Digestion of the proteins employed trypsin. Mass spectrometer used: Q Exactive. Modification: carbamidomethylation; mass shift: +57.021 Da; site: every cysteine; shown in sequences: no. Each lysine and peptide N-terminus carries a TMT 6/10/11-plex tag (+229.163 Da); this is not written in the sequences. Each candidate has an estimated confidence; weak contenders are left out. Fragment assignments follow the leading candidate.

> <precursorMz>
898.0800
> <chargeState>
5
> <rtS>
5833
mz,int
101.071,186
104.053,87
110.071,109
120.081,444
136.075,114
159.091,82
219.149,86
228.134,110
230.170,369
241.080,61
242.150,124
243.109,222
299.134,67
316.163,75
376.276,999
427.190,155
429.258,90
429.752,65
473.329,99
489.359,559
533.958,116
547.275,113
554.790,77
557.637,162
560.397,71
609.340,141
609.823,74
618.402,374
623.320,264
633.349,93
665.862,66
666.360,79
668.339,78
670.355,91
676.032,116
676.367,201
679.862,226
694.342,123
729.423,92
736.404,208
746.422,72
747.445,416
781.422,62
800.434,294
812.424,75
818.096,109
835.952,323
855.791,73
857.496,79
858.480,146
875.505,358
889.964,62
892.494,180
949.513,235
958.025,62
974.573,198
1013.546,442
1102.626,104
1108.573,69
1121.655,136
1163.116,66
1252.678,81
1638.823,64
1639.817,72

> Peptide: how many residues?
Number of residues: 35.

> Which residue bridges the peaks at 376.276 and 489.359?
Peak-to-peak difference 113.083; matches leucine or isoleucine (L/I), residue mass 113.084.

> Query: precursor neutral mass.
Applying (m/z − 1.00728) × 5 yields 4485.364 Da.

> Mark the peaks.
376.276: y1 +K; 489.359: y2 +L; 618.402: y3 +E; 747.445: y4 +E; 875.505: y5 +Q; 974.573: y6 +V; 1252.678: y8 +MF; 1108.573: b7; 554.790: b7(2+); 623.320: b8(2+) +H; 679.862: b9(2+) +L; 736.404: b10(2+) +L; 800.434: b11(2+) +Q; 533.958: b11(3+); 835.952: b12(2+) +A; 557.637: b12(3+); 892.494: b13(2+) +L; 949.513: b14(2+) +N; 633.349: b14(3+); 1013.546: b15(2+) +Q; 676.032: b15(3+); 818.096: b19(3+); 855.791: b20(3+) +L; 857.496: y5-18; 858.480: y5-17; 228.134: internal LN; 242.150: internal LQ; 243.109: internal NQ; 299.134: internal PSN; 427.190: internal NQPS; 668.339: internal PSNQLQ; 101.071: Q immonium; 104.053: M immonium; 110.071: H immonium; 120.081: F immonium; 230.170: intact tag; 676.367: b15(3+) M+1

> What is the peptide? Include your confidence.
EIHHSFQHLLQALNQPSNQLQLSVGNAMFVQEELK
ID confidence: very strong, 99%

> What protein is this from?
Serpin A3-1 (SERPINA3-1, Q9TTE1), residues 108 to 142 (shared; other genes: 2).

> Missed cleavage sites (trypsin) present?
No site was missed.

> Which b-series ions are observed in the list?
b7, b8, b9, b10, b11, b12, b13, b14, b15, b19 and b20.